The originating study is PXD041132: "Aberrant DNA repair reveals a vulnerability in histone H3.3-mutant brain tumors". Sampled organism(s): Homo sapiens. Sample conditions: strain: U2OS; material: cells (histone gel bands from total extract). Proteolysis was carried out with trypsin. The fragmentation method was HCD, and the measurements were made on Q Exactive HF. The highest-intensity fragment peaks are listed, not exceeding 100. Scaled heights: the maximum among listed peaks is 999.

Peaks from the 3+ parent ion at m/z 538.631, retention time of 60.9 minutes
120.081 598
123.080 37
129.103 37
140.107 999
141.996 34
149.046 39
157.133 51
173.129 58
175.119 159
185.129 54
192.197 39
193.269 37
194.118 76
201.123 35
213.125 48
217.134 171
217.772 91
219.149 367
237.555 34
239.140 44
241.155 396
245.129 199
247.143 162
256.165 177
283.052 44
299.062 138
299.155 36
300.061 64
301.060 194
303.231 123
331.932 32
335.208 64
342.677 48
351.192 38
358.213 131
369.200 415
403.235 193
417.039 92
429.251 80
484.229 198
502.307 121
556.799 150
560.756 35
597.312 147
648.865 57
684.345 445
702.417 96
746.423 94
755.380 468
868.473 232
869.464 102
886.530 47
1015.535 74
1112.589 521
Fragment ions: imm(F) = 120.081; int. LA-CO = 157.133; int. SL-CO = 173.129; y(1) = 175.119; int. LA = 185.129; int. SL = 201.123; int. PF-CO = 217.134; a(2) = 219.149; int. PF = 245.129; b(2) = 247.143; int. AK(prop) = 256.165; y(5) 2+ = 299.155; y(6) 2+ = 342.677; y(3)-H2O = 351.192; int. PFL = 358.213; y(3) = 369.200; int. FAK(prop) = 403.235; int. K(prop)PF = 429.251; y(4) = 484.229; b(4) = 502.307; y(10) 2+ = 556.799; y(5) = 597.312; y(11) 2+ = 648.865; y(6) = 684.345; b(6) = 746.423; y(7) = 755.380; y(8) = 868.473; y(9) = 1015.535; y(10) = 1112.589
Likeliest peptide: VFAK(prop)PFLASLDGHR
Assignment confidence: highly likely
Elemental formula: C76H116N20O19; Calculated mass: 1612.8726 Da; Backbone bonds with an ion: 11 of 13; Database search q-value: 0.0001; Taxon: Homo sapiens; Observed mass: 1612.871 Da